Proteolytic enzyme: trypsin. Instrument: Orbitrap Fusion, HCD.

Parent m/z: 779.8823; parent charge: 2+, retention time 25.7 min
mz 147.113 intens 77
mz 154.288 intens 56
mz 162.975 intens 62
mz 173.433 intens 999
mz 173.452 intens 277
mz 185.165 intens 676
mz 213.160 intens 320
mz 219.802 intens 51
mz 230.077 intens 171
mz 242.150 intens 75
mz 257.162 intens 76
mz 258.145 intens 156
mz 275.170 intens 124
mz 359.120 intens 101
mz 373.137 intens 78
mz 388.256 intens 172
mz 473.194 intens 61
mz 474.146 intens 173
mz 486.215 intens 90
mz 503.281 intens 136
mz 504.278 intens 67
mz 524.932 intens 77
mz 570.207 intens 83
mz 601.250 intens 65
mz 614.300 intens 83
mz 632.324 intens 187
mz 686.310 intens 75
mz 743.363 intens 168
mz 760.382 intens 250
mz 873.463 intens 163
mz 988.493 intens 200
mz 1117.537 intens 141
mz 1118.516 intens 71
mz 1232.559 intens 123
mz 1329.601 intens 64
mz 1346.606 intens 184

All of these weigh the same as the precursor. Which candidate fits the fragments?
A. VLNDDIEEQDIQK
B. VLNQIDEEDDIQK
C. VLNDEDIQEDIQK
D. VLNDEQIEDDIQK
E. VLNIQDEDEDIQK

Choice C, VLNDEDIQEDIQK. Totals of matched b and y ions: 9 for A, 7 for B, 12 for C, 9 for D and 8 for E.

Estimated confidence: 0.99
Annotation: 147.113 (y1), 185.165 (a2), 213.160 (b2), 230.077 (ND internal), 242.150 (IQ internal), 257.162 (y2-H2O), 258.145 (y2-NH3), 275.170 (y2), 359.120 (NDE internal), 373.137 (QED internal), 388.256 (y3), 474.146 (NDED internal), 486.215 (EDIQ internal), 503.281 (y4), 632.324 (y5), 743.363 (y6-NH3), 760.382 (y6), 873.463 (y7), 988.493 (y8), 1117.537 (y9), 1232.559 (y10), 1346.606 (y11)